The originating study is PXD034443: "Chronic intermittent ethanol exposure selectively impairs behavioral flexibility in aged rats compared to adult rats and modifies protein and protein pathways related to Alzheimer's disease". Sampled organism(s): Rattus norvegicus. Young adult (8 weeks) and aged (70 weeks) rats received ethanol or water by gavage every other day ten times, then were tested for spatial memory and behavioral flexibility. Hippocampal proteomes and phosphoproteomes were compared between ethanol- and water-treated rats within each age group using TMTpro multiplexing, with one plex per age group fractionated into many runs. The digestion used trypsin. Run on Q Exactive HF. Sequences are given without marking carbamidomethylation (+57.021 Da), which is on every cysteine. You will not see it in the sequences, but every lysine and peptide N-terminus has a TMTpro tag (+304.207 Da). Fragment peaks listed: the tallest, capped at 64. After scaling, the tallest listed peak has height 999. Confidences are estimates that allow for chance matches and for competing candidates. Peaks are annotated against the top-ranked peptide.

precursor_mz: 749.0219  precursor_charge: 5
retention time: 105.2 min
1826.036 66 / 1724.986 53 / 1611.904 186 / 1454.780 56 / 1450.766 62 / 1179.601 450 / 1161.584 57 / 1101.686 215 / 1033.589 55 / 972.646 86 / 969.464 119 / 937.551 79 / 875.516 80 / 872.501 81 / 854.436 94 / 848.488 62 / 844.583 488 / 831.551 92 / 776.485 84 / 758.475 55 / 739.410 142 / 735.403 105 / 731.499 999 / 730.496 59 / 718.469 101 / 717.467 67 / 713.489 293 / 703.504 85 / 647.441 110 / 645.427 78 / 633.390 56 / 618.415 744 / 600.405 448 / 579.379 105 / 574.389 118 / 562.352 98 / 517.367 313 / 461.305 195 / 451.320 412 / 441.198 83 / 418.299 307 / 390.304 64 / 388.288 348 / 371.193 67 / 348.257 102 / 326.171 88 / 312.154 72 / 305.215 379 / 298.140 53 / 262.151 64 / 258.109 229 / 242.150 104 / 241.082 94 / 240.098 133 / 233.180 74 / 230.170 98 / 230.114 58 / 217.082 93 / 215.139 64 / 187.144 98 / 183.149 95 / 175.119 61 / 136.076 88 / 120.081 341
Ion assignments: [(451.320, "y1"), (579.379, "y2"), (739.410, "y3"), (854.436, "y4"), (969.464, "y5"), (1179.601, "y7"), (1611.904, "y8"), (1724.986, "y9"), (1826.036, "y10"), (418.299, "b1"), (517.367, "b2"), (618.415, "b3"), (731.499, "b4"), (844.583, "b5"), (972.646, "b6"), (1101.686, "b7"), (562.352, "y2-NH3"), (1161.584, "y7-H2O"), (600.405, "b3-H2O"), (713.489, "b4-H2O"), (390.304, "a1"), (703.504, "a4"), (187.144, "internal-TL-CO"), (215.139, "internal-TL"), (217.082, "internal-DT"), (230.114, "internal-QE-CO"), (240.098, "internal-QE-H2O"), (242.150, "internal-LQ"), (258.109, "internal-QE"), (326.171, "internal-PLD"), (371.193, "internal-LQE"), (441.198, "internal-PLDD"), (647.441, "internal-TIK"), (758.475, "internal-KPLD"), (776.485, "internal-ETIK"), (305.215, "intact tag")]
Peptide: LVTLLQEVDTIEQETIKPLDDCQK
Posterior probability: 99%
PTMs: only the fixed ones
Elemental formula: C146[13C]21H281N33[15N]6O53S
Mass error: -0.2 ppm
Bonds covered: 16 of 23
Observed mass: 3740.073 Da
Stretches of unproven order: V8-E14, P18-L19